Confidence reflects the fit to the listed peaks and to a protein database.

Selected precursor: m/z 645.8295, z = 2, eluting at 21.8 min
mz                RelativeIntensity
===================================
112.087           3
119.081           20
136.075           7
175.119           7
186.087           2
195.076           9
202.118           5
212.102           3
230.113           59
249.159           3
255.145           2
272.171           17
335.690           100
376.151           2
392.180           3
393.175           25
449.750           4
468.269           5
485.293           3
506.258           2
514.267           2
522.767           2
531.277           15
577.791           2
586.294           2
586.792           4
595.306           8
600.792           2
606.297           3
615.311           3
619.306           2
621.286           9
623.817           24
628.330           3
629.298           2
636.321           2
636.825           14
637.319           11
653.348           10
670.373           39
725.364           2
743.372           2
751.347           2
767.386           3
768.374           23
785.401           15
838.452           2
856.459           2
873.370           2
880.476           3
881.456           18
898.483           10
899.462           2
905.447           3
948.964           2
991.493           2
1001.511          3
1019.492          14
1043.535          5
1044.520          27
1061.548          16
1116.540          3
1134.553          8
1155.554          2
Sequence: TQYIDGQGRPR (99%)
Mods: none | Monoisotopic mass: 1289.6476 Da | Error: -2.5 ppm | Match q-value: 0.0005 | Termini: one end was not made by the enzyme | Order not shown by the fragments: G6-Q7, G8-R9
Labelled peaks: 112.09 [imm(R-NH3)], 136.08 [imm(Y)], 175.12 [y(1)], 186.09 [int GQ], 202.12 [a(2)], 212.10 [b(2)-H2O], 230.11 [b(2)], 255.15 [y(2)-NH3], 272.17 [y(2)], 335.69 [y(6)²⁺], 376.15 [b(3)-NH3], 392.18 [int YID], 393.18 [b(3)], 449.75 [y(8)²⁺], 468.27 [y(4)-NH3], 485.29 [y(4)], 506.26 [b(4)], 522.77 [y(9)-NH3²⁺], 531.28 [y(9)²⁺], 586.79 [y(10)-NH3²⁺], 595.31 [y(10)²⁺], 621.29 [b(5)], 636.83 [prec-H2O²⁺], 637.32 [prec-NH3²⁺], 653.35 [y(6)-NH3], 670.37 [y(6)], 767.39 [y(7)-H2O], 768.37 [y(7)-NH3], 785.40 [y(7)], 880.48 [y(8)-H2O], 881.46 [y(8)-NH3], 898.48 [y(8)], 991.49 [a(9)], 1019.49 [b(9)], 1043.54 [y(9)-H2O], 1044.52 [y(9)-NH3], 1061.55 [y(9)], 1116.54 [b(10)]

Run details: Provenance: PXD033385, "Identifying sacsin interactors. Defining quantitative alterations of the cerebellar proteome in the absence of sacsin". Organisms in this study: Homo sapiens and Mus musculus. The sample: strain: C57BL/6; material: cerebellum; genotype: wild type; extract: whole tissue lysate (8 M urea); method: Orbitrap Exploris 480. Proteolysis: trypsin. The fragments were produced by HCD.